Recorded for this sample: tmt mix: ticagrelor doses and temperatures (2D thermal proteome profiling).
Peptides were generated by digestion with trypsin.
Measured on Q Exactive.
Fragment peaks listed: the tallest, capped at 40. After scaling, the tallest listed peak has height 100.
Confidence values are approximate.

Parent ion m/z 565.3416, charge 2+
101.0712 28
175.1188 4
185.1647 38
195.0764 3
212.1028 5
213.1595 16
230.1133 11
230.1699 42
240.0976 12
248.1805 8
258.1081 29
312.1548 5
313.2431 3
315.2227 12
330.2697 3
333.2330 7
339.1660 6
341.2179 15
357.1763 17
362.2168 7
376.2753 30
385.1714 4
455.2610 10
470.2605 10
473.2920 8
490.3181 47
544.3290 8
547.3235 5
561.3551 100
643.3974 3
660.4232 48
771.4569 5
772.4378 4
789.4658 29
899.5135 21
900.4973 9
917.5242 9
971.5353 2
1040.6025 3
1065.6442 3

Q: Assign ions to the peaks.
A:
101.07 → imm(Q)
185.16 → a2
213.16 → b2
230.11 → internal QE-CO
230.17 → intact tag
240.10 → internal QE-H2O
258.11 → internal QE
339.17 → internal VQE-H2O
341.22 → b3
357.18 → internal VQE
376.28 → y1
470.26 → b4
473.29 → y2-NH3
490.32 → y2
544.33 → y3-NH3
561.36 → y3
643.40 → y4-NH3
660.42 → y4
771.46 → y5-H2O
772.44 → y5-NH3
789.47 → y5
899.51 → y6-H2O
900.50 → y6-NH3
917.52 → y6

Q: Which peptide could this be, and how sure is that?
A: LVQEVANK(+229.16) (99%)